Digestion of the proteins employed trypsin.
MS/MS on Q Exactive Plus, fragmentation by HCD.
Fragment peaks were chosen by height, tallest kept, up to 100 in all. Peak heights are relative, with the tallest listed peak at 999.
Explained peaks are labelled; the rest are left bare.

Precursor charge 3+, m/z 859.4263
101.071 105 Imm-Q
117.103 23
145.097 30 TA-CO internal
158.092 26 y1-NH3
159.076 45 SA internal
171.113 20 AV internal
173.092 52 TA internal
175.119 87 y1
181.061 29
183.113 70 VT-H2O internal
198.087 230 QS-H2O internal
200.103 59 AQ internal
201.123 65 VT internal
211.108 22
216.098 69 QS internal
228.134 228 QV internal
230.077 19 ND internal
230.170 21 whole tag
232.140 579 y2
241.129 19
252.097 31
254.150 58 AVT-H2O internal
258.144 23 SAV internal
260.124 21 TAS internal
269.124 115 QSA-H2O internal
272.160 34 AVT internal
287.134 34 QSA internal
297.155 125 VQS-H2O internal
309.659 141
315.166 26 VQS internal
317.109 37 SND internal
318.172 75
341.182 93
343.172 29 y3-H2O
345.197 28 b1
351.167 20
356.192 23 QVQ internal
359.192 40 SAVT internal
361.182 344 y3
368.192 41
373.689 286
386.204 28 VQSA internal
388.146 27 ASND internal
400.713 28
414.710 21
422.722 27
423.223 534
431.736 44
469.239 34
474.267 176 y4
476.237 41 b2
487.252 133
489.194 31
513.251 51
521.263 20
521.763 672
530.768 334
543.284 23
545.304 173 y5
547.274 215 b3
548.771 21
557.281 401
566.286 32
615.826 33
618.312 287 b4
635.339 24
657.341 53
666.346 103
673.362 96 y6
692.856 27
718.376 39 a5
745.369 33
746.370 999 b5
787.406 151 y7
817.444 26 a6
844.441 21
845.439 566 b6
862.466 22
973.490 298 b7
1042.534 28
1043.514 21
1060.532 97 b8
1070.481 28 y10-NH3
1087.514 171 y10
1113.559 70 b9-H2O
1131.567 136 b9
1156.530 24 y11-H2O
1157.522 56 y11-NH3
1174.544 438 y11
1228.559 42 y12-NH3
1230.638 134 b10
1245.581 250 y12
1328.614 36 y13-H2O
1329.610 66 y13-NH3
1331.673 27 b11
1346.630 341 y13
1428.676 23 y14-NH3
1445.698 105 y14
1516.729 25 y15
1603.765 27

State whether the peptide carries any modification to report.
Yes (a TMT 6/10/11-plex tag on the N-terminus).

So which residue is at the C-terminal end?
Arginine, symbol R.

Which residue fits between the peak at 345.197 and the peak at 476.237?
Measured gap 131.040 versus residue mass 131.040: a match to methionine (M).

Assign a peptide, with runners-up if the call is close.
[+229.1629]-DMAAQVQSAVTASNDANQALEGR (near certain)

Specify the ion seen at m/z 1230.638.
The peak at m/z 1230.638 comes from b10, that is, the first 10 residues (DMAAQVQSAV), charge 1+.